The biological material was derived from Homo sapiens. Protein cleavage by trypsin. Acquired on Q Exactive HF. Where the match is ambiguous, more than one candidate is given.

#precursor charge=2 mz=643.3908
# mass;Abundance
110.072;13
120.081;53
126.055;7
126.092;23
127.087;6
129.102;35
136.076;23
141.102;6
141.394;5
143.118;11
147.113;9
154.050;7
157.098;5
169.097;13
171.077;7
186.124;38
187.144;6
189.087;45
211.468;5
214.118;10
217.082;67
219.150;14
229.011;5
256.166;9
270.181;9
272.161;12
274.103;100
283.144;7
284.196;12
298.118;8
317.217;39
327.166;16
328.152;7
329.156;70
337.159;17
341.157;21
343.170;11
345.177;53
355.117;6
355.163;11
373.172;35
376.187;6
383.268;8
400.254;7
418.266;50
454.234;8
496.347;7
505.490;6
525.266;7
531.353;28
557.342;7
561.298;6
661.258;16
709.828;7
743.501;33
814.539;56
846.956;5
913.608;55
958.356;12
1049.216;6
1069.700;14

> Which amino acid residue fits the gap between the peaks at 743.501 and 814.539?
The match is alanine (A): gap 71.038, residue mass 71.037.

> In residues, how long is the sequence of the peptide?
It has 12 residues.

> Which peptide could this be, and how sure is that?
SEGVVAVLLTK[Acetyl]K, probability 0.99

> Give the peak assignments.
* 126.092 = imm K(ac)-NH3
* 129.102 = y1-H2O
* 143.118 = imm K(ac)
* 147.113 = y1
* 157.098 = internal GV
* 189.087 = a2
* 217.082 = b2
* 256.166 = internal GVV
* 270.181 = internal VVA
* 272.161 = internal TK[Acetyl]
* 274.103 = b3
* 284.196 = internal AVL
* 317.217 = y2
* 345.177 = a4
* 355.163 = b4-H2O
* 373.172 = b4
* 383.268 = internal VAVL
* 400.254 = y3-H2O
* 418.266 = y3
* 454.234 = b5-H2O
* 525.266 = b6-H2O
* 531.353 = y4
* 743.501 = y6
* 814.539 = y7
* 913.608 = y8
* 1069.700 = y10